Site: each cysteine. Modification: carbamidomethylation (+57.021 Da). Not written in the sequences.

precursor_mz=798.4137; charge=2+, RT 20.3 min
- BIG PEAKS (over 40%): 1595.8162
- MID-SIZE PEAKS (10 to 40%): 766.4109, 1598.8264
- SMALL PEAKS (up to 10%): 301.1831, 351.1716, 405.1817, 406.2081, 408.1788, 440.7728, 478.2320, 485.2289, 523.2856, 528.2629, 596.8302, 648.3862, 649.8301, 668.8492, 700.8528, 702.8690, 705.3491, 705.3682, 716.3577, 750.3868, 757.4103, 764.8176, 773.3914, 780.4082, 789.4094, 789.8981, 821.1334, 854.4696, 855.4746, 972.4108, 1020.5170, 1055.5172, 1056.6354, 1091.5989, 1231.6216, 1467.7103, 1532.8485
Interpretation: PVGSTVHNVEM[+15.9949]KPGK - high
Elemental formula: C68H114N20O22S
Bonds covered: 3 of 14
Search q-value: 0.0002
Source protein: Large ribosomal subunit protein uL2 (rplB, P60424)
Organism: Escherichia coli
Specificity: one end was not made by the enzyme
Residues whose order the peaks leave open: P1-V6, H7-V9, E10-K12, P13-K15
Fragment ions: 301.1831 = y3 | 523.2856 = b6-H2O | 528.2629 = y9^2+ | 705.3491 = y6 | 766.4109 = precursor-CH4SO^2+ | 789.4094 = precursor-H2O^2+ | 789.8981 = precursor-NH3^2+ | 854.4696 = y8-CH4SO | 1055.5172 = y9 | 1231.6216 = b12-CH4SO

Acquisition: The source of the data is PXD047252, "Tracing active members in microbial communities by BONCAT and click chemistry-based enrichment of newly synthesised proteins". Species listed for the study: Saccharomyces cerevisiae and Escherichia coli str. K-12 substr. W3110. Digested with trypsin. Tandem mass spectra were obtained on Bruker Daltonics timsTOF series.